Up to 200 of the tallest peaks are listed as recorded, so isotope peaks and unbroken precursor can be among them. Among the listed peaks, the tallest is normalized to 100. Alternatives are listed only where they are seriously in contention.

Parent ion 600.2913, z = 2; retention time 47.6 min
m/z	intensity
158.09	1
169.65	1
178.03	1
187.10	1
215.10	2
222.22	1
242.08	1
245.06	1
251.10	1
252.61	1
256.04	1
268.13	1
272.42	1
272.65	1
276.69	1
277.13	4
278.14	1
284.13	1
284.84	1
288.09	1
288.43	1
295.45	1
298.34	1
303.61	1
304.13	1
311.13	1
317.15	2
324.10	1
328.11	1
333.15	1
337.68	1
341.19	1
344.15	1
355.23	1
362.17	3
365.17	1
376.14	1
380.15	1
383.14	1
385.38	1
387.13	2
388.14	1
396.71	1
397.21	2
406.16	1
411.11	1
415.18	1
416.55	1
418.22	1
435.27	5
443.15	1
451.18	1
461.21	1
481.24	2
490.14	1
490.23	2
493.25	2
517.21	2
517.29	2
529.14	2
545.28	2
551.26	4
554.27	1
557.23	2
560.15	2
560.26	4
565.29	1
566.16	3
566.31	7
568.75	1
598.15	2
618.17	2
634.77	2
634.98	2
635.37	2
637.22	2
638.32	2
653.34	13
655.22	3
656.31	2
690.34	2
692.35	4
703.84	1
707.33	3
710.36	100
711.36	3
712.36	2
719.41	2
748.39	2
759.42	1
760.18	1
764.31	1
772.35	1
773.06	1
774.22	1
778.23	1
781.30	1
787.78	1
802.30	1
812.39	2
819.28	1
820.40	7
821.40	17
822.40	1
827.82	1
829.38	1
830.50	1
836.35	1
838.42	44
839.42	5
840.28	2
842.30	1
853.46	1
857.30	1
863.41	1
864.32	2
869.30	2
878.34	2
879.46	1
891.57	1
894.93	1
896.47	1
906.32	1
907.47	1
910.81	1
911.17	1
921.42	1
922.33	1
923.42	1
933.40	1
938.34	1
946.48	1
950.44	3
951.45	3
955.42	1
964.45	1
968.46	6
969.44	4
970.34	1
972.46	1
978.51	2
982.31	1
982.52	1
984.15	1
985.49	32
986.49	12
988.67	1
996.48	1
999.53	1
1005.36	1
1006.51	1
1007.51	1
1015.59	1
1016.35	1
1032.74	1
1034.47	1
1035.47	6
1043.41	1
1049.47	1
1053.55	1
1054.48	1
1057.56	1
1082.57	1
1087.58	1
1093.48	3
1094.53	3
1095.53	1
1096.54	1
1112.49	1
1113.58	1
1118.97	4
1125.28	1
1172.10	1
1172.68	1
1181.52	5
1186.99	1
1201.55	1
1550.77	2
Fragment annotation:
y3 +RIF: 435.27
y4 +M: 566.31
y5 +S: 653.34
y6 +G: 710.36
y7 +Q: 838.42
y8 +F: 985.49
y8(2+): 493.25
b2 +DV: 215.10
b3 +F: 362.17
b4 +Q: 490.23
b8: 921.42
b8(2+): 461.21
y6-H2O: 692.35
y7-H2O: 820.40
y7-NH3: 821.40
y8-NH3: 968.46
b3-H2O: 344.15
a2: 187.10
int(FQG): 333.15
y6 13C: 711.36
y6 13C2: 712.36
y7-NH3 13C: 822.40
y7 13C: 839.42
y8 13C: 986.49
Candidates:
  DVFQGSMRIF: 99%
Modifications: none
Cleavages seen: 7 of 9
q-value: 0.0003
Species: Homo sapiens
Observed mass: 1198.568 Da
Residues the ladder does not order: D1-V2, I9-F10

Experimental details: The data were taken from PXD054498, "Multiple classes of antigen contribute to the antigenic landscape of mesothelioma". The analysed material came from Homo sapiens. The study maps the HLA class I immunopeptidome of mesothelioma to find candidate vaccine antigens such as cancer-testis antigens, endogenous retrovirus peptides and modified peptides. This deposit holds four pleural effusion cell samples, one per patient with epithelioid mesothelioma, each analysed once; there is no control group. Sample conditions: material: pleural effusion cells; clinical group: epithelioid malignant pleural mesothelioma; extract: HLA class I peptides (W6/32 immunoprecipitation). Note that the peptides were measured with no protease digestion. MS/MS acquired on Bruker Daltonics timsTOF series.